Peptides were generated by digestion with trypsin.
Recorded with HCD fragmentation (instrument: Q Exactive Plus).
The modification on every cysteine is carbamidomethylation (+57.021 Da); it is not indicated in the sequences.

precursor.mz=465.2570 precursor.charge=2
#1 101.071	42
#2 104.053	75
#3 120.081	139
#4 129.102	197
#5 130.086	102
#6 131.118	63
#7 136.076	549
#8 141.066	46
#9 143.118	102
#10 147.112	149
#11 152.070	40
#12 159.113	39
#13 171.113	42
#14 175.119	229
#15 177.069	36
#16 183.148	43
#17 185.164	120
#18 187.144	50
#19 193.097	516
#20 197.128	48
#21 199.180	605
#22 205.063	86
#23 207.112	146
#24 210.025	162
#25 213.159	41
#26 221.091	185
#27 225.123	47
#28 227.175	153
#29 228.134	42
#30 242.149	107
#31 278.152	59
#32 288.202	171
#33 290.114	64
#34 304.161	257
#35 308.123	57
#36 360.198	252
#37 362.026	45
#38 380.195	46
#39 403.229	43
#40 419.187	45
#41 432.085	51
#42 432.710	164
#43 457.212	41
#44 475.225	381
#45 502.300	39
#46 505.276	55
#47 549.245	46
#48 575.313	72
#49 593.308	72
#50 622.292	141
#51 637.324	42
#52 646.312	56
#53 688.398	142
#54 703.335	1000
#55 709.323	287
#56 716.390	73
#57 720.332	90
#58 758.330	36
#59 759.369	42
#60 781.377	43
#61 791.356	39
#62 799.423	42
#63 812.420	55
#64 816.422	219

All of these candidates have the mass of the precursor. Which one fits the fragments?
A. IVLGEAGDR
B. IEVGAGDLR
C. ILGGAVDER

C, namely ILGGAVDER. Matched b and y fragment ions: 3 for A, 4 for B and 7 for C.

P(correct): 95%
Ions assigned:
  175.119 y(1)
  304.161 y(2)
  419.187 y(3)
  646.312 y(6)
  703.335 y(7)
  816.422 y(8)
  227.175 b(2)
  199.180 a(2)
  228.134 internal LGG